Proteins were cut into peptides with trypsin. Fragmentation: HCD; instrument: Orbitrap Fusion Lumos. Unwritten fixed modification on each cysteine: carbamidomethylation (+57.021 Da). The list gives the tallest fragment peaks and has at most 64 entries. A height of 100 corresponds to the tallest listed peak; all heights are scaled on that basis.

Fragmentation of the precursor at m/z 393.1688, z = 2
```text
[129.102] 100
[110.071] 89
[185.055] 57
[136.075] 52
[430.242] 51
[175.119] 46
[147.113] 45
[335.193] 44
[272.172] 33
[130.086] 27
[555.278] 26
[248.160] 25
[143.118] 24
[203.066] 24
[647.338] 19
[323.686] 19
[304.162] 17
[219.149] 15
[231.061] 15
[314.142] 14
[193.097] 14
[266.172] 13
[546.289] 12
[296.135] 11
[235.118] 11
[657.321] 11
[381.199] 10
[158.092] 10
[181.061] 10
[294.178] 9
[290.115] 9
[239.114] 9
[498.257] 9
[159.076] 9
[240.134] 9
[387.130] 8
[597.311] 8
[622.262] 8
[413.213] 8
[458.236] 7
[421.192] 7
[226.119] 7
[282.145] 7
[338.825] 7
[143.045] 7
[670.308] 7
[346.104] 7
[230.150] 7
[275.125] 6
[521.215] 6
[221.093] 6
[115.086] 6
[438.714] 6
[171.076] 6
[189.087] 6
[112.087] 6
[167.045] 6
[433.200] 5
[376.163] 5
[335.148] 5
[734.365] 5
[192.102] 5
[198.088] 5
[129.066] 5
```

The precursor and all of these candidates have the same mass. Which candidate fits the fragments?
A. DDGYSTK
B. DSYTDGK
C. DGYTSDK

Selected: A, DDGYSTK.

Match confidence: firm
Interpreted peaks: 129.102 y1-18 | 136.075 Y immonium | 147.113 y1 | 335.193 y3 | 130.086 y1-17 | 555.278 y5 | 248.160 y2 | 203.066 a2 | 231.061 b2 | 498.257 y4 | 670.308 y6 | 230.150 y2-18